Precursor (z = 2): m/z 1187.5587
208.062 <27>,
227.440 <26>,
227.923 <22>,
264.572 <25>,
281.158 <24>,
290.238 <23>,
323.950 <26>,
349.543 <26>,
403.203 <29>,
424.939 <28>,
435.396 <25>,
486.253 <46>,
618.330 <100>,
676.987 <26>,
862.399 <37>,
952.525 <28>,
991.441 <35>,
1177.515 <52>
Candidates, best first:
- IEKDLAAAQEQWEEDSKNNR (prob. 0.90)
Modifications: none
Precursor error: -7.1 ppm
Matched intensity: 49%
Cleavages seen: 6 of 19
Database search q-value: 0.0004
Protein match: ATPase AAA-2 domain protein (Fjoh_2583, A5FGR7)
Location: 479-498
Taxon: Flavobacterium johnsoniae
Neutral mass: 2373.103 Da
Fragment matches: 403.203 is y_3, 486.253 is b_4, 618.330 is y_5, 862.399 is y_7, 991.441 is y_8, 1177.515 is y_9

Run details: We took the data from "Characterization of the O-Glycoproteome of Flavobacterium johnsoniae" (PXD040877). The sample analysed here came from Flavobacterium johnsoniae UW101. Conditions of this sample: strain: UW101; material: soluble fraction; extract: SDS-PAGE gel bands, trypsin digest. Digested with trypsin. The instrument used was Orbitrap Fusion Lumos.